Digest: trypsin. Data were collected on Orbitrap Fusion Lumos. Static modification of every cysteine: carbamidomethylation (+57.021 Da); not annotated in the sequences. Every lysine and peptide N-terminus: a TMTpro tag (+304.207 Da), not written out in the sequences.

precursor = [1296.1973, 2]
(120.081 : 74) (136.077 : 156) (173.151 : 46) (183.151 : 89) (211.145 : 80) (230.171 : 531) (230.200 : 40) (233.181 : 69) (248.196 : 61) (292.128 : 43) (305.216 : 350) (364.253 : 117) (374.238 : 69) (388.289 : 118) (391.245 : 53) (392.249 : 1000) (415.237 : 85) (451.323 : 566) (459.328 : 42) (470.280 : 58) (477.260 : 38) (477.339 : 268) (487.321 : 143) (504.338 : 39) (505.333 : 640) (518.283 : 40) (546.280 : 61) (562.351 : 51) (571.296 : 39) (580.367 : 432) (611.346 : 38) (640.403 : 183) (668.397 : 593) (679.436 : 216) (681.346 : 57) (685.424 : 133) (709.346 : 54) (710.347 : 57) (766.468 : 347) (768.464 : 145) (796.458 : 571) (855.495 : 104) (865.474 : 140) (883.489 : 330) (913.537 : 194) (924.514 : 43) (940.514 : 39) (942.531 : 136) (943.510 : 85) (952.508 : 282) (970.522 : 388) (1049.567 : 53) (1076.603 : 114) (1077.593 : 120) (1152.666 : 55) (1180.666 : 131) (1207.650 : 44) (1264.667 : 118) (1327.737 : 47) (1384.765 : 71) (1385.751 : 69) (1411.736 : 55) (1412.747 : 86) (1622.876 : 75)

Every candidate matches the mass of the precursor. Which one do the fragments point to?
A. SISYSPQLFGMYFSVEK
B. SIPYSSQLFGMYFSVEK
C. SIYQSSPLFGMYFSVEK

C

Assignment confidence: 0.99
Assignments: 392.249 b1; 505.333 b2; 668.397 b3; 796.458 b4; 451.323 y1; 580.367 y2; 970.522 b6; 305.216 intact tag; 766.468 y4; 883.489 b5; 952.508 b6-H2O; 477.339 a2; 679.436 y3; 913.537 y5; 640.403 a3; 136.077 imm. Y; 768.464 a4; 487.321 b2-H2O; 865.474 b5-H2O; 942.531 a6; 1180.666 b8; 1264.667 y8; 364.253 a1; 1076.603 y6; 855.495 a5; 183.151 int(PL-CO); 1412.747 y9 M+1; 415.237 int(PLFG); 211.145 int(PL); 120.081 imm. F; 1384.765 b10; 546.280 int(PLFGM); 1152.666 a8; 1411.736 y9; 709.346 int(PLFGMY); 1049.567 b7-H2O; 562.351 y2-H2O; 1327.737 b9; 1207.650 y7